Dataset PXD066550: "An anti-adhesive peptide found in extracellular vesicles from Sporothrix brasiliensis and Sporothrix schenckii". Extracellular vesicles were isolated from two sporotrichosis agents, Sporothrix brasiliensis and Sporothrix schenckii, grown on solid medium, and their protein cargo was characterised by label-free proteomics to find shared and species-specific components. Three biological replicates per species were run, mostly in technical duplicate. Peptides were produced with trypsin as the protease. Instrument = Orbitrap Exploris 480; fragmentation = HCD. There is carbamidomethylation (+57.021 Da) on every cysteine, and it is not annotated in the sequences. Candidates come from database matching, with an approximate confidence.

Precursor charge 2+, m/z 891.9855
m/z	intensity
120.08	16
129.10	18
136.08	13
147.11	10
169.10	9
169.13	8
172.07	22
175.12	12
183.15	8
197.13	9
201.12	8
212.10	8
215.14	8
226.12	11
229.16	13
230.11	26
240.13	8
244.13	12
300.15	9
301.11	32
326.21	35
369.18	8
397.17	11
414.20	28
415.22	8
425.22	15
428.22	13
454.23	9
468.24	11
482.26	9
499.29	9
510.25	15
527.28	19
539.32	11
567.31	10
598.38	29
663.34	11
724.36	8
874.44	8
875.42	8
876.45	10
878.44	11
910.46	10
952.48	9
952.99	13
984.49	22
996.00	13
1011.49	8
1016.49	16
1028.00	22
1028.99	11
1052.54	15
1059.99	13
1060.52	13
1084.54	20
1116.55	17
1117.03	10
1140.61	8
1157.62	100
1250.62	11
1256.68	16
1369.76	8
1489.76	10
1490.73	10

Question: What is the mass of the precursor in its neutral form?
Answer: It is 1781.956 Da, since (m/z − 1.00728) × 2 gives that value.

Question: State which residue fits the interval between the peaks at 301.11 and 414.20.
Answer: That is a gap of 113.09, so it matches leucine or isoleucine (L/I) (residue mass 113.08).

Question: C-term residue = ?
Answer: Lysine, symbol K.

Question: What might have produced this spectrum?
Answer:
1. NGELLVPAINVNDSVTK	near certain

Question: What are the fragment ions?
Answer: 129.10: y1-H2O+; 147.11: y1+; 172.07: b2+; 300.15: internal GEL; 301.11: b3+; 397.17: b4-NH3+; 414.20: b4+; 499.29: a5+; 510.25: b5-NH3+; 527.28: b5+; 663.34: y6+; 876.45: y8+; 1157.62: y11+; 1256.68: y12+; 1369.76: y13+

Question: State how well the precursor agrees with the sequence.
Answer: The computed m/z is 891.9834; the error is therefore +2.3 ppm.

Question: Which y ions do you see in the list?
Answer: y1, y6, y8, y11, y12 and y13.

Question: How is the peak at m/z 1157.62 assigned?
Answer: It is y11+ at m/z 1157.62: the last 11 residues (PAINVNDSVTK), charge 1+.

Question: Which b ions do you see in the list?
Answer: b2, b3, b4 and b5.